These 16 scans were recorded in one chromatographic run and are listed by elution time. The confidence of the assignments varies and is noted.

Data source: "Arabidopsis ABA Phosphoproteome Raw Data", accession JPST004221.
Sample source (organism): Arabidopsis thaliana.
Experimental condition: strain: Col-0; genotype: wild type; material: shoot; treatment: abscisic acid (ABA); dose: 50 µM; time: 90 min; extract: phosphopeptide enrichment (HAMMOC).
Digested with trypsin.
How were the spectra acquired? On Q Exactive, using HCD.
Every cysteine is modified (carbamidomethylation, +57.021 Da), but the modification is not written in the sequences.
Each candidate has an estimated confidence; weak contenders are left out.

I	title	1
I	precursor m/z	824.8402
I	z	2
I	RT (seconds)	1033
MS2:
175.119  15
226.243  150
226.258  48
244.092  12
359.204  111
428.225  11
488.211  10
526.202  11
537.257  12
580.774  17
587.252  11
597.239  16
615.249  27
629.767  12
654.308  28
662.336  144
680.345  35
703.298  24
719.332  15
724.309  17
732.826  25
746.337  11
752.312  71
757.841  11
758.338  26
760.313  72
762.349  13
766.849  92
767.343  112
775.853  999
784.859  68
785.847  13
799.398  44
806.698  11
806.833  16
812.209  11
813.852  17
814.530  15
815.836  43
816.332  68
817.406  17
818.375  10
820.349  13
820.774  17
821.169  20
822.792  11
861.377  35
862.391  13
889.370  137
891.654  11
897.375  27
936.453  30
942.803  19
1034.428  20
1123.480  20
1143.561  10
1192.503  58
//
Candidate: NEFSHHHPHS(ph)PSR [confident]
Mods: phosphorylation on S10; Explained intensity: 71%; From protein: (thale cress) hypothetical protein (At5g64850, A0A178UD07); Neutral mass: 1647.666 Da; Order not fixed by the main ion series: N1-E2, S4-H5, P8-H9, P11-S12
Fragment matches: 175.119: y1, 244.092: b2, 359.204: y3, 428.225: y4-H3PO4, 526.202: y4, 537.257: y9-H3PO4(2+), 580.774: y10-H3PO4(2+), 587.252: a5, 597.239: b5-H2O, 615.249: b5, 629.767: y10(2+), 654.308: y11-H3PO4(2+), 662.336: y6-H3PO4, 703.298: y11(2+), 752.312: b6, 760.313: y6, 775.853: parent-H3PO4(2+), 799.398: y7-H3PO4, 815.836: parent-H2O(2+), 816.332: parent-NH3(2+), 861.377: a7, 889.370: b7, 897.375: y7, 936.453: y8-H3PO4, 1034.428: y8, 1123.480: b9, 1192.503: b10-H3PO4

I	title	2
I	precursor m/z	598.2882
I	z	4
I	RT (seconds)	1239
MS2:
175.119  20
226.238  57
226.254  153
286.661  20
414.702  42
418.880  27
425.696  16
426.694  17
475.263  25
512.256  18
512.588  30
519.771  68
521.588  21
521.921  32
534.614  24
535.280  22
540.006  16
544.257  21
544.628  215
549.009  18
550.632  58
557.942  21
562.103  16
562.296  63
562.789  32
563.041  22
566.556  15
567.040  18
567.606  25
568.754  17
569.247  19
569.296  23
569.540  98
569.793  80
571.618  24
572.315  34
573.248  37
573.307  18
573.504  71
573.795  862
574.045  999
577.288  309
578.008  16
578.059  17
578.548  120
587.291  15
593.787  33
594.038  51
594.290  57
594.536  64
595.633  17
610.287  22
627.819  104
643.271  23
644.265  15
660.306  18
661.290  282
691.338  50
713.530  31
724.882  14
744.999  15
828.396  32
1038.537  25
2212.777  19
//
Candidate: RSNTSDTRPRT(ph)PIHESAATGR [leaning] or RSNTSDT(ph)RPRTPIHESAATGR [doubtful]
The fragments leave the site open.
Neutral mass: 2389.124 Da
Fragment matches (top candidate): 175.119: y1, 414.702: y8(2+), 475.263: y5, 519.771: y10(2+), 521.588: b13(3+), 521.921: b13(3+) iso1, 562.296: y6, 573.795: parent-H3PO4(4+), 574.045: parent-H3PO4(4+) iso1, 577.288: y15(3+), 593.787: parent-H2O(4+), 594.038: parent-NH3(4+), 594.290: parent-NH3(4+) iso1, 594.536: parent-NH3(4+) iso2, 627.819: b11-H3PO4(2+), 644.265: b6-NH3, 661.290: b6, 691.338: y7, 828.396: y8, 1038.537: y10

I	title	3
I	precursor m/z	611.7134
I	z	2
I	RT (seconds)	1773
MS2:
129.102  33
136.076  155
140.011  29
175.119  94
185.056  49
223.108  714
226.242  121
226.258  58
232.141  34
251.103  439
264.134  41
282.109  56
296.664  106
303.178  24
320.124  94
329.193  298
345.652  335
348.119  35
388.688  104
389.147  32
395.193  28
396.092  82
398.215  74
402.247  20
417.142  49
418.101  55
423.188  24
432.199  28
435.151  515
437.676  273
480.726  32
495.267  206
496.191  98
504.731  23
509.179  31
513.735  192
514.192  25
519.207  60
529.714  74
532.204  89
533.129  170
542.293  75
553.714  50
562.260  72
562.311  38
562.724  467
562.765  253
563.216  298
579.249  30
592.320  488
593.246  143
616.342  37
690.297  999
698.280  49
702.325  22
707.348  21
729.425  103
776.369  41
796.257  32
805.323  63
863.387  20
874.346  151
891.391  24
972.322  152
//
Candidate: SYS(ph)DPPS(ph)PGR [confident]
Mods: phosphorylation on S3 and phosphorylation on S7; Explained intensity: 73%; Neutral mass: 1221.412 Da; Order not fixed by the main ion series: S1-Y2
Fragment matches: 136.076: imm. Y, 175.119: y1, 223.108: a2, 232.141: y2, 251.103: b2, 296.664: y6-H3PO4(2+), 320.124: b3-H3PO4, 329.193: y3, 345.652: y6(2+), 398.215: y4-H3PO4, 418.101: b3, 435.151: b4-H3PO4, 437.676: y8-H3PO4(2+), 495.267: y5-H3PO4, 496.191: y4, 519.207: y9-H3PO4(2+), 532.204: b5-H3PO4, 533.129: b4, 562.724: parent-H3PO4(2+), 592.320: y6-H3PO4, 593.246: y5, 690.297: y6, 707.348: y7-H3PO4, 796.257: b7-H3PO4, 805.323: y7, 874.346: y8-H3PO4, 972.322: y8

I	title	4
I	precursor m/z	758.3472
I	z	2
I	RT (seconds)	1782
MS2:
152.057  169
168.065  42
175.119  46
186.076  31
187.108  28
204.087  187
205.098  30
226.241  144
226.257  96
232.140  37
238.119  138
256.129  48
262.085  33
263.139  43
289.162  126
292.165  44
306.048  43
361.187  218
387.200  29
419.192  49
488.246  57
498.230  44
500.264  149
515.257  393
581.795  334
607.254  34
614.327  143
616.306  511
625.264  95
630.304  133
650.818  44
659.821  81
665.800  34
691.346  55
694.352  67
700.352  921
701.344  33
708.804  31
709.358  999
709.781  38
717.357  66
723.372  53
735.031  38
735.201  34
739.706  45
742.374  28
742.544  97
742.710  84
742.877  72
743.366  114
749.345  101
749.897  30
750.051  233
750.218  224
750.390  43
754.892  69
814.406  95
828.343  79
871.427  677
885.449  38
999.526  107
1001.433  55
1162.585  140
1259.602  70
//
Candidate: VSS(ph)YKGAEVPENR [confident]
Mods: phosphorylation on S3; Explained intensity: 51%; Neutral mass: 1514.680 Da; Order not fixed by the main ion series: V1-S2, P10-E11
Fragment matches: 175.119: y1, 187.108: b2, 256.129: b3-H3PO4, 289.162: y2, 292.165: YK internal, 419.192: b4-H3PO4, 498.230: y4-NH3, 500.264: y9(2+), 515.257: y4, 581.795: y10(2+), 614.327: y5, 616.306: y11-H3PO4(2+), 659.821: y12-H3PO4(2+), 709.358: parent-H3PO4(2+), 743.366: y6, 749.345: parent-H2O(2+), 814.406: y7, 871.427: y8, 999.526: y9, 1001.433: b9, 1162.585: y10

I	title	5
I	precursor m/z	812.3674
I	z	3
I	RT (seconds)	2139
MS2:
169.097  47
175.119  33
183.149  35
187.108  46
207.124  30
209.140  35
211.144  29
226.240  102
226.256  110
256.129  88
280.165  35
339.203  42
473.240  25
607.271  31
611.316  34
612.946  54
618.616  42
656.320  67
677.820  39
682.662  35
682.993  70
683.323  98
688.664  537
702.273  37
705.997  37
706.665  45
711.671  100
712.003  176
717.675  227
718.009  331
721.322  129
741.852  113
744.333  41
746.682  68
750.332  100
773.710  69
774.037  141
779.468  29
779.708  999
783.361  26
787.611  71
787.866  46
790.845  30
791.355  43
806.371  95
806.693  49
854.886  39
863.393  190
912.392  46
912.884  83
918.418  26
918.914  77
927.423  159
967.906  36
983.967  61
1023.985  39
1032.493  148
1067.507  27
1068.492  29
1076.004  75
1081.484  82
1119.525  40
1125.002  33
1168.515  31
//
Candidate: VSSPLQNEGANHNNYGARPS(ph)SR [tentative] or VSSPLQNEGANHNNYGARPSS(ph)R [tentative]
The fragments leave the site open.
Neutral mass: 2434.080 Da
Fragment matches (top candidate): 169.097: b2-H2O, 175.119: y1, 183.149: PL-CO internal, 187.108: b2, 211.144: PL internal, 256.129: b3-H2O, 339.203: PLQ internal, 677.820: y12-H3PO4(2+), 721.322: y19(3+), 741.852: y14-H3PO4(2+), 750.332: y20(3+), 779.708: parent-H3PO4(3+), 790.845: y14(2+), 806.371: parent-H2O(3+), 806.693: parent-NH3(3+), 863.393: y16-H3PO4(2+), 912.392: y16(2+), 927.423: y17-H3PO4(2+), 967.906: y17-NH3(2+), 983.967: y18-H3PO4(2+), 1032.493: y19-H3PO4(2+), 1076.004: y20-H3PO4(2+), 1081.484: y19(2+), 1119.525: y21-H3PO4(2+), 1125.002: y20(2+), 1168.515: y21(2+)

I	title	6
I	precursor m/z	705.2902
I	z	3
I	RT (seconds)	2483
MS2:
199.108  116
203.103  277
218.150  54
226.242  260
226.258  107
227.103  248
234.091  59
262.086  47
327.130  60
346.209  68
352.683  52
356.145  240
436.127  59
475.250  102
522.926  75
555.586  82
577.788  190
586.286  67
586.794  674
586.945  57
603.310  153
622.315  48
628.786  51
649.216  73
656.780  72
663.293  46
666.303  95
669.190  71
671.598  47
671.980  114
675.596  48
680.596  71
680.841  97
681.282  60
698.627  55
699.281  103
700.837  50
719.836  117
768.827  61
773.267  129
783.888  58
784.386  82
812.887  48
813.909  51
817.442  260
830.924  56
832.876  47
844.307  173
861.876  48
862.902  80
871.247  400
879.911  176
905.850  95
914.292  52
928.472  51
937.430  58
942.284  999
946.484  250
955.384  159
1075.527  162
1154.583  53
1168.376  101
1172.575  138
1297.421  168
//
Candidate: DRDS(ph)DSDAPEELTQEQAK [fairly confident] or DRDSDS(ph)DAPEELTQEQAK [doubtful]
The fragments leave the site open.
Mods: phosphorylation on S4; Explained intensity: 63%; From protein: Uncharacterized protein (At4g37090, A0A5S9XZC8); Neutral mass: 2112.849 Da; Order not fixed by the main ion series: D1-D5, S6-D7, A17-K18
Fragment matches (top candidate): 199.108: PE-CO internal, 218.150: y2, 227.103: PE internal, 346.209: y3, 352.683: y6(2+), 356.145: PEE internal, 436.127: b7(2+), 475.250: y4, 577.788: y10-H2O(2+), 586.286: y5-NH3, 586.794: y10(2+), 603.310: y5, 622.315: y11(2+), 649.216: b11(2+), 669.190: b5, 699.281: parent-H2O(3+), 773.267: b7-H3PO4, 817.442: y7, 844.307: b8-H3PO4, 871.247: b7, 914.292: a8, 928.472: y8-H2O, 942.284: b8, 946.484: y8, 1075.527: y9, 1168.376: b10, 1172.575: y10, 1297.421: b11

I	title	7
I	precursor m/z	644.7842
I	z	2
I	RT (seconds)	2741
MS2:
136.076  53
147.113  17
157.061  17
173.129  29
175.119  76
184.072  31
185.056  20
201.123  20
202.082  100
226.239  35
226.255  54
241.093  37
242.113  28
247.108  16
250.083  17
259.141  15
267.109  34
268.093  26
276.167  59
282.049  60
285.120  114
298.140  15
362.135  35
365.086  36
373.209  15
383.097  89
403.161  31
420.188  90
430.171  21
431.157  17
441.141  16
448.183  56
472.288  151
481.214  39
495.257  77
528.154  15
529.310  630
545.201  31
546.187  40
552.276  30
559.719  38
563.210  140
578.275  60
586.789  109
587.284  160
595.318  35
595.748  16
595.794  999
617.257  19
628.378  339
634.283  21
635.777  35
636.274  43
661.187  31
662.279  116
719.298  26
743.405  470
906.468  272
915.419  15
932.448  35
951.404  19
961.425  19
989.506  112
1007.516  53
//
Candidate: SNT(ph)YDVGPVTR [tentative] or S(ph)NTYDVGPVTR [doubtful]
The fragments leave the site open.
Neutral mass: 1287.554 Da
Fragment matches (top candidate): 136.076: imm. Y, 173.129: VT-CO internal, 175.119: y1, 184.072: b2-H2O, 185.056: b2-NH3, 201.123: VT internal, 202.082: b2, 259.141: y2-NH3, 276.167: y2, 285.120: b3-H3PO4, 365.086: b3-H2O, 383.097: b3, 448.183: b4-H3PO4, 472.288: y4, 495.257: y9-H3PO4(2+), 528.154: b4-H2O, 529.310: y5, 552.276: y10-H3PO4(2+), 563.210: b5-H3PO4, 595.794: parent-H3PO4(2+), 628.378: y6, 635.777: parent-H2O(2+), 636.274: parent-NH3(2+), 661.187: b5, 662.279: b6-H3PO4, 719.298: b7-H3PO4, 743.405: y7, 906.468: y8, 915.419: b9-H3PO4, 989.506: y9-H3PO4

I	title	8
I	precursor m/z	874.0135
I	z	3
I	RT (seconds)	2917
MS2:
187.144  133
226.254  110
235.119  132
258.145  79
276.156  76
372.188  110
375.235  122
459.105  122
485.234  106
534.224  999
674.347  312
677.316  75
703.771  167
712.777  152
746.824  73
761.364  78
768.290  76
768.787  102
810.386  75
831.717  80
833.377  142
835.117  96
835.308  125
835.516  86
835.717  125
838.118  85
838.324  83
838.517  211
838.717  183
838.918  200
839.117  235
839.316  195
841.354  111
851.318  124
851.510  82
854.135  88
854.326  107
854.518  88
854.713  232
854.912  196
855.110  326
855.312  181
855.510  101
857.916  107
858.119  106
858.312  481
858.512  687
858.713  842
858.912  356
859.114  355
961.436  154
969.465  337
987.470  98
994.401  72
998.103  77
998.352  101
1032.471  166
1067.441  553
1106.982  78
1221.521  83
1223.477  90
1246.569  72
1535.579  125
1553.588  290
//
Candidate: HPQWQSDDGGDNSEPES(ph)PSDSLR [fairly confident]
Mods: phosphorylation on S17; Explained intensity: 32%; From protein: Sucrose-phosphate synthase 1 (SPS1, Q94BT0); Neutral mass: 2619.019 Da; Order not fixed by the main ion series: H1-P2, Q3-Q5, S6-D8, G9-D11, N12-S13, P15-S17, P18-D20, S21-R23
Fragment matches: 235.119: b2, 372.188: y7-H3PO4(2+), 375.235: y3, 485.234: y9-H3PO4(2+), 534.224: y9(2+), 674.347: y6, 677.316: b5, 703.771: b13-H2O(2+), 712.777: b13(2+), 768.290: b14-H2O(2+), 768.787: b14-NH3(2+), 969.465: y9-H3PO4, 994.401: b8, 1067.441: y9, 1223.477: b11, 1535.579: b14-H2O, 1553.588: b14

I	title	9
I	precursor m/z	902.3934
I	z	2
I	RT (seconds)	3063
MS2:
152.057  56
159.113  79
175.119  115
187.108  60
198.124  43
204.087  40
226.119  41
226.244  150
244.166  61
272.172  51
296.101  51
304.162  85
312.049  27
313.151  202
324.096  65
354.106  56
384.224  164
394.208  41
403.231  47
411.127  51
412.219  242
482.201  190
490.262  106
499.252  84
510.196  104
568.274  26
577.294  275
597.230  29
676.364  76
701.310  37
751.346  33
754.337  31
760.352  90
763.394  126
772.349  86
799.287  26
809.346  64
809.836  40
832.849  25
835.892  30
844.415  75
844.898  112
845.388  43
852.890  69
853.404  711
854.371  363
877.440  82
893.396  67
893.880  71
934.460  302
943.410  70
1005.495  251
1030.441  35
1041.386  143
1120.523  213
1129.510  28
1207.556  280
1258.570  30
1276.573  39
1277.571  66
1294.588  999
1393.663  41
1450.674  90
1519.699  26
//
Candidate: SVS(ph)GVSSDAGNSVSSVER [confident]
Mods: phosphorylation on S3; Explained intensity: 77%; Neutral mass: 1802.772 Da; Order not fixed by the main ion series: S1-V2
Fragment matches: 159.113: a2, 175.119: y1, 187.108: b2, 304.162: y2, 313.151: b4-H3PO4, 324.096: VS(ph)G internal, 354.106: b3, 403.231: y3, 411.127: b4, 412.219: b5-H3PO4, 482.201: a5, 490.262: y4, 499.252: b6-H3PO4, 510.196: b5, 577.294: y5, 597.230: b6, 676.364: y6, 701.310: b8-H3PO4, 760.352: y16-H3PO4(2+), 763.394: y7, 772.349: b9-H3PO4, 799.287: b8, 809.346: y16(2+), 853.404: parent-H3PO4(2+), 877.440: y8, 893.880: parent-NH3(2+), 934.460: y9, 943.410: b11-H3PO4, 1005.495: y10, 1030.441: b12-H3PO4, 1041.386: b11, 1120.523: y11, 1129.510: b13-H3PO4, 1207.556: y12, 1276.573: y13-H2O, 1277.571: y13-NH3, 1294.588: y13, 1393.663: y14, 1450.674: y15, 1519.699: y16-H3PO4

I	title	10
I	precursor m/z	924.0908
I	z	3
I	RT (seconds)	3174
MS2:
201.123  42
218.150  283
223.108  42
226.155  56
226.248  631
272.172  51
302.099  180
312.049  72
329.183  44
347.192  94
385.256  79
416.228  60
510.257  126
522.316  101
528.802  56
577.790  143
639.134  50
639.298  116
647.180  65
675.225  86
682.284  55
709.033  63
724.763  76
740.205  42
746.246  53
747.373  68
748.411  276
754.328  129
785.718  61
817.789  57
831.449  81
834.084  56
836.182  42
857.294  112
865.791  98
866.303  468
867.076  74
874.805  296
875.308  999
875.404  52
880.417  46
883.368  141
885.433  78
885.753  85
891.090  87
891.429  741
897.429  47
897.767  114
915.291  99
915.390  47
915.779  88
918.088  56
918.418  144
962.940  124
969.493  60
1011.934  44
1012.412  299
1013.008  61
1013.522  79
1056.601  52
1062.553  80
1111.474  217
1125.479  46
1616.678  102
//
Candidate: GDEDDDVSPRPFGTQPKT(ph)PEHPLR [fairly confident]
Mods: phosphorylation on T18; Explained intensity: 29%; Neutral mass: 2769.251 Da; Order not fixed by the main ion series: G1-E3, P9-Q15, P16-T18, P19-E20, P22-R24
Fragment matches: 302.099: b3, 385.256: y3, 416.228: y7-H3PO4(2+), 522.316: y4, 528.802: y9-H3PO4(2+), 577.790: y9(2+), 647.180: b6, 746.246: b7, 748.411: y6, 831.449: y7-H3PO4, 891.429: parent-H3PO4(3+), 918.088: parent-H2O(3+), 918.418: parent-NH3(3+), 962.940: b18-H3PO4(2+), 969.493: y16(2+), 1011.934: b18(2+), 1013.008: y17(2+), 1056.601: y9-H3PO4, 1616.678: b15

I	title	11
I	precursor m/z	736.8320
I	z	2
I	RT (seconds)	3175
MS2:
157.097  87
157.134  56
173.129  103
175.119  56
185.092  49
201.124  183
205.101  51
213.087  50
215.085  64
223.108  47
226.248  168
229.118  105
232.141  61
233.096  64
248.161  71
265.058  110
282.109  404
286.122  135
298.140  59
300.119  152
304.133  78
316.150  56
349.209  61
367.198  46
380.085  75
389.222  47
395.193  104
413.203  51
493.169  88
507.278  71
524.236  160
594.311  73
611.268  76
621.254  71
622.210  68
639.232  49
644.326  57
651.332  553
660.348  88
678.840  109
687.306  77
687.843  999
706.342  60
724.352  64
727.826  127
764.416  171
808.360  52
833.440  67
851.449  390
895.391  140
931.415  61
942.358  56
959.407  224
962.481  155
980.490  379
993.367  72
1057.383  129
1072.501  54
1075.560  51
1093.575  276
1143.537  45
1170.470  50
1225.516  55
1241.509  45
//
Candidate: S(ph)PDLESIGSGTTTK [confident]
Mods: phosphorylation on S1; Explained intensity: 65%; Neutral mass: 1471.649 Da; Order not fixed by the main ion series: S1-P2, G10-T11, T13-K14
Fragment matches: 173.129: SI-CO internal, 185.092: PD-CO internal, 201.124: SI internal, 213.087: PD internal, 229.118: DL internal, 248.161: y2, 265.058: b2, 282.109: b3-H3PO4, 349.209: y3, 380.085: b3, 395.193: b4-H3PO4, 493.169: b4, 507.278: y5, 524.236: b5-H3PO4, 594.311: y6, 611.268: b6-H3PO4, 622.210: b5, 644.326: y13-H2O(2+), 651.332: y7, 687.843: parent-H3PO4(2+), 724.352: b7-H3PO4, 727.826: parent-H2O(2+), 764.416: y8, 833.440: y9-H2O, 851.449: y9, 962.481: y10-H2O, 980.490: y10, 1075.560: y11-H2O, 1093.575: y11

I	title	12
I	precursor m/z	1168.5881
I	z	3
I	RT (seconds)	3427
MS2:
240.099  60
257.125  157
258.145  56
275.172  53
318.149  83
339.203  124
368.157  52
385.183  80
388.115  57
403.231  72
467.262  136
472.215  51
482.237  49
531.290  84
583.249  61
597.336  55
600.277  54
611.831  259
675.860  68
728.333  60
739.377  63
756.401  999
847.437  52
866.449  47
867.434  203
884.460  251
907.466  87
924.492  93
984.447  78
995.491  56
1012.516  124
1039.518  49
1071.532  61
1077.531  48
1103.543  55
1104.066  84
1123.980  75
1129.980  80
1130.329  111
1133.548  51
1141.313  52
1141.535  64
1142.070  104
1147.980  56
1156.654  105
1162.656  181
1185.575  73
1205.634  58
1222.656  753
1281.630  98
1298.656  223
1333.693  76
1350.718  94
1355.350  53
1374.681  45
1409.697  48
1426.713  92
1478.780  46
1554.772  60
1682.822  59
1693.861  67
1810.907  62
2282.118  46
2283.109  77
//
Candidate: LLNQQNNVM(ox)NIQQQQSQQQPLQQPQQQQK [confident]
Mods: oxidation on M9; Explained intensity: 76%; Neutral mass: 3502.742 Da; Order not fixed by the main ion series: L1-Q5, N6-V8, S16-Q17, P20-L21, P24-Q25, Q28-K29
Fragment matches: 257.125: QQ internal, 258.145: y2-NH3, 275.172: y2, 339.203: QPL internal, 385.183: QQQ internal, 403.231: y3, 467.262: QQPL internal, 472.215: QQQS internal, 482.237: QQQP internal, 531.290: y4, 597.336: b5, 611.831: y10(2+), 675.860: y11(2+), 739.377: y6-NH3, 756.401: y6, 847.437: y14(2+), 867.434: y7-NH3, 884.460: y7, 907.466: b8-NH3, 924.492: b8, 995.491: y8-NH3, 1012.516: y8, 1039.518: y17(2+), 1071.532: b9, 1103.543: y18(2+), 1185.575: b10, 1205.634: y10-NH3, 1222.656: y10, 1281.630: b11-NH3, 1298.656: b11, 1333.693: y11-NH3, 1350.718: y11, 1409.697: b12-NH3, 1426.713: b12, 1478.780: y12, 1554.772: b13, 1682.822: b14, 1693.861: y14, 1810.907: b15, 2282.118: b19, 2283.109: b19 iso1

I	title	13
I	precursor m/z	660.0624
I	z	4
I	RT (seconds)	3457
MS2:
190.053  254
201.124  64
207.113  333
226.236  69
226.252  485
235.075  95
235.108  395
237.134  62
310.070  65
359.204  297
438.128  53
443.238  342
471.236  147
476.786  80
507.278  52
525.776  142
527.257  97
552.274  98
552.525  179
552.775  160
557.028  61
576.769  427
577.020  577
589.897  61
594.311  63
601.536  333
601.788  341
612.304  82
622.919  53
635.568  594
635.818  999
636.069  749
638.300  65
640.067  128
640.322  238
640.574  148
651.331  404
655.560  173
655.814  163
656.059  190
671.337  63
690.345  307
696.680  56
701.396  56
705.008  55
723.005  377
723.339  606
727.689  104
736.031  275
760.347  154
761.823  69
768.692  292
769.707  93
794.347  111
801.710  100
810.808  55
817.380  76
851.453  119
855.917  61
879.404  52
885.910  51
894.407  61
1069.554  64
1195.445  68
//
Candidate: SFVHGCGVVDREEDAVVVRS(ph)PSR [fairly confident]
Mods: phosphorylation on S20; Explained intensity: 64%; Neutral mass: 2636.220 Da; Order not fixed by the main ion series: G5-D10, R11-D14, A15-V16, V17-S20, P21-R23
Fragment matches: 207.113: a2, 235.108: b2, 359.204: y3, 443.238: a4, 471.236: b4, 476.786: y9-H3PO4(2+), 525.776: y9(2+), 527.257: y13(3+), 576.769: y20(4+), 577.020: y20(4+) iso1, 601.536: y21(4+), 601.788: y21(4+) iso1, 635.568: parent-H3PO4(4+), 635.818: parent-H3PO4(4+) iso1, 636.069: parent-H3PO4(4+) iso2, 638.300: y22(4+), 655.560: parent-H2O(4+), 655.814: parent-H2O(4+) iso1, 656.059: parent-H2O(4+) iso2, 723.005: y19(3+), 723.339: y19(3+) iso1, 760.347: b20(3+), 768.692: y20(3+), 794.347: b14(2+), 801.710: y21(3+), 879.404: b16(2+)

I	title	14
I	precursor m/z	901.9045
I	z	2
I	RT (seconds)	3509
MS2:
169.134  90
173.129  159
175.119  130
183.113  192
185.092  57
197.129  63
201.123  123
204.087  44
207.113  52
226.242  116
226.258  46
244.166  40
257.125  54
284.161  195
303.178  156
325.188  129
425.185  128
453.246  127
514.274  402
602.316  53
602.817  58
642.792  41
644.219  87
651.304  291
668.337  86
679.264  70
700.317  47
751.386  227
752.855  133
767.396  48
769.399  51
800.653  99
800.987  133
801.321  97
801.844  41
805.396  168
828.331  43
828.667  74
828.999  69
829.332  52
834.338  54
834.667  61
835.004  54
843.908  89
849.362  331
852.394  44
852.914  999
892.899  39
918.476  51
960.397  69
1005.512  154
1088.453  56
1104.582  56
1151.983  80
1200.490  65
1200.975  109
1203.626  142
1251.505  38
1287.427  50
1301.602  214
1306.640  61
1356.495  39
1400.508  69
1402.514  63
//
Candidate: TVS(ph)ESDVSIHSTFASR [fairly confident] or TVSES(ph)DVSIHSTFASR [doubtful]
The fragments leave the site open.
Mods: phosphorylation on S3; Explained intensity: 38%; Neutral mass: 1801.794 Da; Order not fixed by the main ion series: T1-V2, S3-E4, S5-D6, S11-S15
Fragment matches (top candidate): 173.129: a2, 175.119: y1, 183.113: b2-H2O, 201.123: b2, 651.304: y6-NH3, 668.337: y6, 700.317: b7-H3PO4, 752.855: y14-H3PO4(2+), 801.844: y14(2+), 805.396: y7, 852.914: parent-H3PO4(2+), 892.899: parent-H2O(2+), 918.476: y8, 1005.512: y9, 1104.582: y10, 1306.640: y12

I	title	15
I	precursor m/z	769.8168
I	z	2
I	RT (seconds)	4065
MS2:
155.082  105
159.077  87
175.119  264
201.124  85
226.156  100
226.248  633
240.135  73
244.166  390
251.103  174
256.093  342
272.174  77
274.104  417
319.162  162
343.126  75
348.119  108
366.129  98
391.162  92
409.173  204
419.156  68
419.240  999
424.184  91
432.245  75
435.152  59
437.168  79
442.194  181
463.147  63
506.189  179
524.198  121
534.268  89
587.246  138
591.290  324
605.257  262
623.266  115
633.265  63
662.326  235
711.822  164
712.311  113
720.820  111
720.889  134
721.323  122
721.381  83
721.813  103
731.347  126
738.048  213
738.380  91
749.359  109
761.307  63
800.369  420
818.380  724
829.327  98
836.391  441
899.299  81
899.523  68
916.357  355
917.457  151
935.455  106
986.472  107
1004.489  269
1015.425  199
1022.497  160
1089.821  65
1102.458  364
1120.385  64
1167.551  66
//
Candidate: ASDYSVSS(ph)AGDPFR [fairly confident]
Mods: phosphorylation on S8; Explained intensity: 58%; Neutral mass: 1537.619 Da; Order not fixed by the main ion series: A1-S2, P12-F13
Fragment matches: 159.077: b2, 175.119: y1, 251.103: YS internal, 256.093: b3-H2O, 274.104: b3, 348.119: SDY-H2O internal, 366.129: SDY internal, 409.173: a4, 419.156: b4-H2O, 419.240: y3, 437.168: b4, 506.189: b5-H2O, 524.198: b5, 534.268: y4, 591.290: y5, 605.257: b6-H2O, 623.266: b6, 633.265: y11(2+), 662.326: y6, 720.820: parent-H3PO4(2+), 721.323: parent-H3PO4(2+) iso1, 731.347: y7-H3PO4, 818.380: y8-H3PO4, 829.327: y7, 916.357: y8, 917.457: y9-H3PO4, 1004.489: y10-H3PO4, 1015.425: y9, 1102.458: y10, 1120.385: b11, 1167.551: y11-H3PO4

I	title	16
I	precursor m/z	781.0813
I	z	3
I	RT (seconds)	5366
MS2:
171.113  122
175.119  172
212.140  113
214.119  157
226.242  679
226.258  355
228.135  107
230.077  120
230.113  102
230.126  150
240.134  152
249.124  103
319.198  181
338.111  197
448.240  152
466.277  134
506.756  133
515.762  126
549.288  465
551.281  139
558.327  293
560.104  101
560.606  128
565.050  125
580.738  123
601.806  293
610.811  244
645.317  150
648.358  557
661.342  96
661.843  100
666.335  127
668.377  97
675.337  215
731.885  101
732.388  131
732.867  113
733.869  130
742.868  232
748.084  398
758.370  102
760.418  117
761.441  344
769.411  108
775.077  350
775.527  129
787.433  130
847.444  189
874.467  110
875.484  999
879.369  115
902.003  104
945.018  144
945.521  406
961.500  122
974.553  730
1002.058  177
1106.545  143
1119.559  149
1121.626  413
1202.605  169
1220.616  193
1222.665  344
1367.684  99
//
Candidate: KSQTITQSSSATFVNLVTETAK [confident]
Mods: none; Explained intensity: 55%; Neutral mass: 2340.222 Da; Order not fixed by the main ion series: K1-I5, T6-Q7, S10-A11, T20-K22
Fragment matches: 214.119: b4-H2O(2+), 228.135: NL internal, 230.113: QT internal, 249.124: TF internal, 319.198: y3, 448.240: y4, 515.762: b10-H2O(2+), 549.288: y5, 551.281: b11-H2O(2+), 558.327: b5, 601.806: b12-H2O(2+), 610.811: b12(2+), 648.358: y6, 675.337: b13-H2O(2+), 761.441: y7, 775.077: parent-H2O(3+), 787.433: b7, 847.444: b16(2+), 874.467: b8, 875.484: y8, 961.500: b9, 974.553: y9, 1119.559: b11, 1121.626: y10, 1202.605: b12-H2O, 1220.616: b12, 1222.665: y11, 1367.684: b13